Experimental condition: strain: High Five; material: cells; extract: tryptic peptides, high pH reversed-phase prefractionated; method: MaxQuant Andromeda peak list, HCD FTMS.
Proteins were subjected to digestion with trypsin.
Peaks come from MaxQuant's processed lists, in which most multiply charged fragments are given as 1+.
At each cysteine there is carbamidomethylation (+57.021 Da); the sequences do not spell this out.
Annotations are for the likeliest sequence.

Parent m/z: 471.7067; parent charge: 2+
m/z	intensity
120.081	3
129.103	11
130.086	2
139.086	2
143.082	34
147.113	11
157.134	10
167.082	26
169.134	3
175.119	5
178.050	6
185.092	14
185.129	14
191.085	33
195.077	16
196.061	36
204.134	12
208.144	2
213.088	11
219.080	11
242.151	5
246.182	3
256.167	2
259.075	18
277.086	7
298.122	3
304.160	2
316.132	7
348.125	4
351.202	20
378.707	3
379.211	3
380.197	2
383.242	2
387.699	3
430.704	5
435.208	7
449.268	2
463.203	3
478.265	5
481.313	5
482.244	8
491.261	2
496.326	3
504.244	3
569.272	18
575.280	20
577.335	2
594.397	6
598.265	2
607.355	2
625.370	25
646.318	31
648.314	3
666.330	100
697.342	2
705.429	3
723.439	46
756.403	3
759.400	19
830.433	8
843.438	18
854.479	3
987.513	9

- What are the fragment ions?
  120.081 = imm F | 129.103 = y1-H2O | 130.086 = y1-NH3 | 147.113 = y1 | 204.134 = y2 | 213.088 = b2-CH4SO | 259.075 = b2-H2O | 277.086 = b2 | 298.122 = int PSM-H2O | 316.132 = int PSM | 351.202 = y3 | 463.203 = int PSMF | 482.244 = y4 | 569.272 = y5 | 648.314 = y6-H2O | 666.330 = y6

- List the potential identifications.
  1. EM[+15.9949]PSMFGK (99%)

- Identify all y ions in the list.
  y1, y2, y3, y4, y5 and y6.

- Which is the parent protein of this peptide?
  EH domain-containing protein 3 (LOC113499725, A0A7E5W7A8, Trichoplusia ni), residues 314 to 321.